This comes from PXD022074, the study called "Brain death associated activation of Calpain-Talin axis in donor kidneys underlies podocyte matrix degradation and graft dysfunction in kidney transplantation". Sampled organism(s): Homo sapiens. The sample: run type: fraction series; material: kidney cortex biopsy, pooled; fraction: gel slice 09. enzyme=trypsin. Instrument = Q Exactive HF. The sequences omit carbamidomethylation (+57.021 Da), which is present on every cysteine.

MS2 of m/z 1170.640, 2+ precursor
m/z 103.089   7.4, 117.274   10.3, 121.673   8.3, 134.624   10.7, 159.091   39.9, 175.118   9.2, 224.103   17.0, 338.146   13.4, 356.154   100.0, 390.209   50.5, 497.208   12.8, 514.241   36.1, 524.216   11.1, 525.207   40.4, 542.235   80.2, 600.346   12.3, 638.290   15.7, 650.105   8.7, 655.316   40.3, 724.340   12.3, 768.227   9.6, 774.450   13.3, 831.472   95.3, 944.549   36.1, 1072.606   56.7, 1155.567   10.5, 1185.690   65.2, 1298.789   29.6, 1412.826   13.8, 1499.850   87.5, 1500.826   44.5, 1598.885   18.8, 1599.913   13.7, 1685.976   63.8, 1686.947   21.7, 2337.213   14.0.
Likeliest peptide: (ac)-QANWLSVSNIIQLGGTIIGSAR [leaning]
Assignments:
356.154,b3
831.472,y9
1499.850,y15
542.235,b4
1185.690,y12
1685.976,y17
1072.606,y11
390.209,y4
525.207,b4-NH3
655.316,b5
159.091,immonium W
514.241,a4
944.549,y10
1298.789,y13
224.103,b2-H2O
638.290,b5-NH3
1412.826,y14
338.146,b3-H2O
774.450,y8
724.340,b6-H2O
524.216,b4-H2O
1155.567,b10
175.118,y1